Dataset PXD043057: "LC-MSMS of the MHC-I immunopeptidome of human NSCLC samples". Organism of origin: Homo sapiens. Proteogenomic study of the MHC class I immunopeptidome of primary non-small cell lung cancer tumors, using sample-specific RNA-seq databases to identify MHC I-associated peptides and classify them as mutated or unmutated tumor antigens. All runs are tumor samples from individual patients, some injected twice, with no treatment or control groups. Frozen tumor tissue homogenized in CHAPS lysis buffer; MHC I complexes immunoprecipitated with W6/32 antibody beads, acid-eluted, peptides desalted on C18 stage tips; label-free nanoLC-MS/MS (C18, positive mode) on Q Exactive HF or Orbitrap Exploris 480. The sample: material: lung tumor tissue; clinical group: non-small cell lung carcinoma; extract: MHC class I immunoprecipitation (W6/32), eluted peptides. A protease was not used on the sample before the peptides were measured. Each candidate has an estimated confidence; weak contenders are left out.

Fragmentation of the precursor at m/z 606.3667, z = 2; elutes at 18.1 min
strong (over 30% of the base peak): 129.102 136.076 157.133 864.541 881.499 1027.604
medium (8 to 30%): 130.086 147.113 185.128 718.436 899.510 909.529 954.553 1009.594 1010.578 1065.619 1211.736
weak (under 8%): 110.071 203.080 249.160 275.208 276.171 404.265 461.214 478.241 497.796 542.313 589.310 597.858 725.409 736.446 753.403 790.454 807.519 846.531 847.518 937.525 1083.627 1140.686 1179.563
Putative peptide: AIYGTRKFKK [confident, 99%]
Modified residues: none
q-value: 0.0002
Protein: Macrophage-expressed gene 1 protein (MPEG1, Q2M385)
Location: 675-684
Measured neutral mass: 1210.719 Da
Annotation:
- 1027.604: y8+
- 157.133: a2+
- 864.541: y7+
- 136.076: imm. Y
- 129.102: y1-H2O+
- 1065.619: b9+
- 1009.594: y8-H2O+
- 1010.578: y8-NH3+
- 130.086: y1-NH3+
- 185.128: b2+
- 147.113: y1+
- 909.529: a8+
- 790.454: b7+
- 937.525: b8+
- 847.518: y7-NH3+
- 1140.686: y9+
- 478.241: internal YGTR
- 275.208: y2+
- 846.531: y7-H2O+
- 807.519: y6+
- 276.171: internal KF
- 404.265: y6++
- 597.858: parent-NH3++